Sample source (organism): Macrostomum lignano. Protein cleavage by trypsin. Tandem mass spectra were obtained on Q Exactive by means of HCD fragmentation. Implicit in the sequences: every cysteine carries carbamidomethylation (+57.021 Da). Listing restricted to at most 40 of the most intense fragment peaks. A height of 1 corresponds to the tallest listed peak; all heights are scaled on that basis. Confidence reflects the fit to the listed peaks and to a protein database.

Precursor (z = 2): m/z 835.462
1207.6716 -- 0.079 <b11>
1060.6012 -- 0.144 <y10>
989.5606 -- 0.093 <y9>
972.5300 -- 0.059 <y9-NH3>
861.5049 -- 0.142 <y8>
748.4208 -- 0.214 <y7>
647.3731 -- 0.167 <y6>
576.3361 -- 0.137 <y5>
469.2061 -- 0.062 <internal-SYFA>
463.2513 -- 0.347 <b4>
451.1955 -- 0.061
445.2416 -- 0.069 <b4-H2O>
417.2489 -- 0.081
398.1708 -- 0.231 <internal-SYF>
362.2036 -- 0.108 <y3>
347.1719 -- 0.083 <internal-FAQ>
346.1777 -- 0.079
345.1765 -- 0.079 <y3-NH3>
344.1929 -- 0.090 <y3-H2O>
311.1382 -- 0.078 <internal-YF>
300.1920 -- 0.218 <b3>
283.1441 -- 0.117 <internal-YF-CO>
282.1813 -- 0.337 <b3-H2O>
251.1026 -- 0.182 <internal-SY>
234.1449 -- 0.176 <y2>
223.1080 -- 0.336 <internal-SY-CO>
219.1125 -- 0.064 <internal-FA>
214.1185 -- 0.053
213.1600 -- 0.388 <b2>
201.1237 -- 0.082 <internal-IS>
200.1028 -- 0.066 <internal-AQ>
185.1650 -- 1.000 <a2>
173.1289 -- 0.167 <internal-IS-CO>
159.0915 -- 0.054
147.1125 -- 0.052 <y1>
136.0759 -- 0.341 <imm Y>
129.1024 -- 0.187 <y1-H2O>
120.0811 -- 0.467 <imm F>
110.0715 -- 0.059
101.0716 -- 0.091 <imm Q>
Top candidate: VISYFAQLTALTQSK
Conf.: secure, 99%
Modified residues: none; Chemical formula: C77H124N18O23; Calculated monoisotopic mass: 1668.9087 Da; Cleavages seen: 13 of 14; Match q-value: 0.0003; Measured neutral mass: 1668.909 Da; Order not fixed by the main ion series: V1-I2